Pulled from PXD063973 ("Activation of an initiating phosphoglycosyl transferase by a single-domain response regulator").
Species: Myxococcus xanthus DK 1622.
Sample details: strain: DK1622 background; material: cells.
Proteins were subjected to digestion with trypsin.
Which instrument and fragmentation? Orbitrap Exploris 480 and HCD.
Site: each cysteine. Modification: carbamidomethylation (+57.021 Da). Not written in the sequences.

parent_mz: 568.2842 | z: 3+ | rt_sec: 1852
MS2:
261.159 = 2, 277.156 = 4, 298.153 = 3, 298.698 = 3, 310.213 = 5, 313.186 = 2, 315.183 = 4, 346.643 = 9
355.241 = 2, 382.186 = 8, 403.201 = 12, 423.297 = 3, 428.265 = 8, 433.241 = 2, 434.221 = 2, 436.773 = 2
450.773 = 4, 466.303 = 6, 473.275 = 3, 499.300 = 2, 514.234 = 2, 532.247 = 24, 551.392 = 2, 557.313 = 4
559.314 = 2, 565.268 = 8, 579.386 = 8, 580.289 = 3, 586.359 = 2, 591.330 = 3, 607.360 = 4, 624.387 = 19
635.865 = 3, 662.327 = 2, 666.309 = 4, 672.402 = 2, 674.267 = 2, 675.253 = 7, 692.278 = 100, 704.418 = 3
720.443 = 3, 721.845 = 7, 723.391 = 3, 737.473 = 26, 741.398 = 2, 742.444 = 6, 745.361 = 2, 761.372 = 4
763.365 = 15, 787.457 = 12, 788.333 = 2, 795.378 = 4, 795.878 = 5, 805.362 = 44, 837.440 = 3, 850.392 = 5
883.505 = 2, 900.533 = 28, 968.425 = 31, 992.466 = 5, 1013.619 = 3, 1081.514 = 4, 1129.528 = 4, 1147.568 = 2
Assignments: 261.159: b2 | 565.268: y9++ | 662.327: y5 | 721.845: y12++ | 795.378: y13++ | 795.878: y13++ 13C | 992.466: y8 | 1129.528: y9
Leading candidate: LFDVVHGCIWDVSR - 90%
Precursor error: +0.6 ppm | Intensity explained: 7% | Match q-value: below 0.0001 | From protein: DNA polymerase III subunit gamma/tau (dnaX, Q1DAZ7) | Residues: 328-341 | Protein's organism: Myxococcus xanthus | Observed mass: 1701.831 Da
Probably co-isolated: WKLPVIYICENNR/3 at m/z 568.97, with 315.183: b2 | 428.265: b3 | 532.247: y4 | 624.387: b5 | 692.278: y5 | 737.473: b6 | 805.362: y6 | 900.533: b7 | 968.425: y7 | 1013.619: b8 | 1081.514: y8